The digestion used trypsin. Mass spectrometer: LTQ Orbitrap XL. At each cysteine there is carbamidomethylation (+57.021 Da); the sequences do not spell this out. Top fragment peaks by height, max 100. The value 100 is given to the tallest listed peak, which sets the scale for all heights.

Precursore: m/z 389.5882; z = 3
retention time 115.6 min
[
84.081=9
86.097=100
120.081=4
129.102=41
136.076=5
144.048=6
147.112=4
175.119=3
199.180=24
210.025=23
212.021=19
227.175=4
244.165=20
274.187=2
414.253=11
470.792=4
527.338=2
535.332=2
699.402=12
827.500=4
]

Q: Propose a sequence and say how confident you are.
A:
* ILIKIDQVPK (0.99)

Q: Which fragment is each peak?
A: 86.097 [L/I immonium] | 129.102 [y1-H2O] | 199.180 [a2] | 244.165 [y2] | 699.402 [y6] | 414.253 [y7²⁺] | 84.081 [K-NH3 immonium] | 827.500 [y7] | 470.792 [y8²⁺] | 227.175 [b2] | 147.112 [y1] | 527.338 [y9²⁺]

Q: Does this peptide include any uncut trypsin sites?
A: Count: 1. Location: after K4.

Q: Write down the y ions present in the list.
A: y1, y2, y6, y7, y8 and y9.